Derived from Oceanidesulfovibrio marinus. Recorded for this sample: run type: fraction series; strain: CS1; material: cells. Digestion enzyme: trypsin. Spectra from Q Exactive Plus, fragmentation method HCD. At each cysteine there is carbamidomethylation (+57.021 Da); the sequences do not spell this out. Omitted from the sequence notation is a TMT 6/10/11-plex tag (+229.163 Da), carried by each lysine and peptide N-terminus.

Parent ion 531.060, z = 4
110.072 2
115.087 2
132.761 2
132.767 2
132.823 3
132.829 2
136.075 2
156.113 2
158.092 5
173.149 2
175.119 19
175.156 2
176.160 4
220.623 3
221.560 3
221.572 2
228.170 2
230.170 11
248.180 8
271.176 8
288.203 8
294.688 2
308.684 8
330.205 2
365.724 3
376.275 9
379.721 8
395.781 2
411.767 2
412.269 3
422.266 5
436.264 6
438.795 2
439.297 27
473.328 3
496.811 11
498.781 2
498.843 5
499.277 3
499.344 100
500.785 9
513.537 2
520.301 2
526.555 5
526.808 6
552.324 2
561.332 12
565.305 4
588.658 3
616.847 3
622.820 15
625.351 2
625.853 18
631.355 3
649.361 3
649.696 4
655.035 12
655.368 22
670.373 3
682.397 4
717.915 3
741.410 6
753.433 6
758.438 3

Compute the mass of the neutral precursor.
Using (m/z − 1.00728) × 4, the mass is 2120.211 Da.

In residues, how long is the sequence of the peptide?
It has 13 residues.

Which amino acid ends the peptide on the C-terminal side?
Lysine, symbol K.

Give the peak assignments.
y1 +K at 376.28; y3++ +GK at 395.78; y4++ +S at 439.30; y5++ +D at 496.81; y6++ +E at 561.33; y7++ +E at 625.85; y8++ +I at 682.40; y9++ +A at 717.92; y10++ +A at 753.43; b3++ +RTE at 308.68; b5 +AA at 758.44; b5++ at 379.72; b6++ +I at 436.26; b7++ +E at 500.79; b8++ +E at 565.31; b9++ +D at 622.82; y6-H2O++ at 552.32; y7-H2O++ at 616.85; b4-NH3 at 670.37; b5-NH3 at 741.41; p-H2O++++ at 526.56; tag ion at 230.17; p-H2O++++ isotope at 526.81

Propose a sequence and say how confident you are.
RTEAAIEEDSGKK
Estimated probability: 99%